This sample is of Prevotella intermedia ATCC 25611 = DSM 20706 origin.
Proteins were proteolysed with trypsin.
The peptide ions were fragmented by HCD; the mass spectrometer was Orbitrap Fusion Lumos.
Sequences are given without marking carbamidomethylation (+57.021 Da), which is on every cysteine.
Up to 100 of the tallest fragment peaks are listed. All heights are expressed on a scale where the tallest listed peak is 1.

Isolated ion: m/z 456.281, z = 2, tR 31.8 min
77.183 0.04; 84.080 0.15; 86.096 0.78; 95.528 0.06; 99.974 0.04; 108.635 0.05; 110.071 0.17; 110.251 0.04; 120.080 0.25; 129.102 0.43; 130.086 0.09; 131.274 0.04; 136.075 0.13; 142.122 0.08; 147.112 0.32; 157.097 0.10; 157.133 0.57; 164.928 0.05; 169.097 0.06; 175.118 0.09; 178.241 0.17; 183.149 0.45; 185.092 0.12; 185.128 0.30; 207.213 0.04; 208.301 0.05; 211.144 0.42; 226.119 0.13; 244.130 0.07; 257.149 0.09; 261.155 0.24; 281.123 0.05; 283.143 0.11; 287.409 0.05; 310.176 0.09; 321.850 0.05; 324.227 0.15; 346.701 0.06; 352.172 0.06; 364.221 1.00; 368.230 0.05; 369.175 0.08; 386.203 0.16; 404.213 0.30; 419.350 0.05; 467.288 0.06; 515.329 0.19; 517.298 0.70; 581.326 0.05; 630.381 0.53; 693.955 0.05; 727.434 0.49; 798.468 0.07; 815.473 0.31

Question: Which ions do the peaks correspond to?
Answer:
* 147.112 = y1
* 261.155 = y2
* 404.213 = y3
* 517.298 = y4
* 630.381 = y5
* 727.434 = y6
* 364.221 = y6++
* 798.468 = y7
* 185.128 = b2
* 129.102 = y1-H2O
* 130.086 = y1-NH3
* 244.130 = y2-NH3
* 386.203 = y3-H2O
* 157.133 = a2
* 169.097 = AP internal
* 183.149 = PL-CO internal
* 211.144 = PL internal
* 257.149 = IE(+14.02) internal
* 324.227 = PLI internal
* 467.288 = PLIE(+14.02) internal
* 581.326 = PLIE(+14.02)N internal
* 84.080 = imm K-NH3
* 86.096 = imm L/I

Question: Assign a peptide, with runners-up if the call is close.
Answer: IAPLIE(+14.02)NK (very likely, 90%)

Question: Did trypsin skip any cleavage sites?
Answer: None.